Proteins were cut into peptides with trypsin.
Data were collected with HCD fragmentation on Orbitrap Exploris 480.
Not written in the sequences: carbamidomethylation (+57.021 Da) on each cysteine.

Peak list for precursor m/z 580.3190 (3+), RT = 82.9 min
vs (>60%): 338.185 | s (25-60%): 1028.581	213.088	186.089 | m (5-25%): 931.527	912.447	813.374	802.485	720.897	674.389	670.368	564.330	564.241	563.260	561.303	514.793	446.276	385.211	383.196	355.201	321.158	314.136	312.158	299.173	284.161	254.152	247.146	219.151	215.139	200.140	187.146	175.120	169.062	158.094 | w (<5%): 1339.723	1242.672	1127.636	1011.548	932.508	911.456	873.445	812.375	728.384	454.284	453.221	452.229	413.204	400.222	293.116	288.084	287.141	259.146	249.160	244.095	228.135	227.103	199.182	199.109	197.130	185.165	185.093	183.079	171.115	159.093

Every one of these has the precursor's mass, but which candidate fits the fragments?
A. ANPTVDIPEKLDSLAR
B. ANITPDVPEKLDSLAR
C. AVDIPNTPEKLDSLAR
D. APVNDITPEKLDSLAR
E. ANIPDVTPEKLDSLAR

B (ANITPDVPEKLDSLAR).

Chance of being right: 0.99
Assignments: 175.120 y1; 446.276 y4; 561.303 y5; 674.389 y6; 802.485 y7; 931.527 y8; 1028.581 y9; 514.793 y9(2+); 564.330 y10(2+); 1242.672 y11; 1339.723 y12; 670.368 y12(2+); 720.897 y13(2+); 186.089 b2; 299.173 b3; 400.222 b4; 1011.548 y9-NH3; 169.062 b2-NH3; 383.196 b4-NH3; 158.094 a2; 171.115 internal-TP-CO; 185.093 internal-PD-CO; 187.146 internal-IT-CO; 197.130 internal-VP; 199.109 internal-TP; 200.140 internal-NI-CO; 213.088 internal-PD; 215.139 internal-IT; 227.103 internal-PE; 228.135 internal-NI; 312.158 internal-PDV; 314.136 internal-TPD; 355.201 internal-PEK; 413.204 internal-TPDV